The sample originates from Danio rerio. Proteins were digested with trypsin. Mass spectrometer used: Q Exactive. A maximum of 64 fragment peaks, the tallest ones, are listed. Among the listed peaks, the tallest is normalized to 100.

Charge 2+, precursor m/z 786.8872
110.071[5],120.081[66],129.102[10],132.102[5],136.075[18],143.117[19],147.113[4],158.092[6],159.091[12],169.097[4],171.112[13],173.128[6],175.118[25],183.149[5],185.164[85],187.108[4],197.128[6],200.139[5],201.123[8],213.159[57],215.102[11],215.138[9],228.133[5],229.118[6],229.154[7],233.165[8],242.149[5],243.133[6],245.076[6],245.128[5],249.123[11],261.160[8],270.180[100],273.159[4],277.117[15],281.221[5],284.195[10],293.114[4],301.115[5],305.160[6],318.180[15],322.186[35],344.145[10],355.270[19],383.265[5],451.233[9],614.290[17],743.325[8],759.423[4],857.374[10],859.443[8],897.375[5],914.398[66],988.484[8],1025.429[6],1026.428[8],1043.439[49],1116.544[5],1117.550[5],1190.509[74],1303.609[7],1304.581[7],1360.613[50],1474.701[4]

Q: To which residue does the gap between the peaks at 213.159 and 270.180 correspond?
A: The interval measures 57.021 and matches glycine (G), residue mass 57.021.

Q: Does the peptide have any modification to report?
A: None to report.

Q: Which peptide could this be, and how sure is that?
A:
* VLGLFEGNEYEFR | near certain, 99%

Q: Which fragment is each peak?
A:
b3+ 270.18
a2+ 185.16
y9+ 1190.51
immonium F 120.08
y7+ 914.40
b2+ 213.16
y11+ 1360.61
y8+ 1043.44
y2+ 322.19
y1+ 175.12
a4+ 355.27
internal LG-CO 143.12
immonium Y 136.08
y4+ 614.29
internal FE 277.12
internal GLF 318.18
internal LG 171.11
internal FE-CO 249.12
internal LGL 284.20
y6+ 857.37
y3+ 451.23
internal LF-CO 233.17
internal LF 261.16
y2-NH3+ 305.16
y8-H2O+ 1025.43
y1-NH3+ 158.09
b4+ 383.27
y7-NH3+ 897.38
internal EGN 301.12
internal EY 293.11

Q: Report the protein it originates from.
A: Titin isoform X1 (ttn.2, A0AC58GHF7), residues 16461 to 16473.

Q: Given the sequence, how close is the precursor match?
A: That is an error of -1.4 ppm, since the calculated m/z is 786.8883.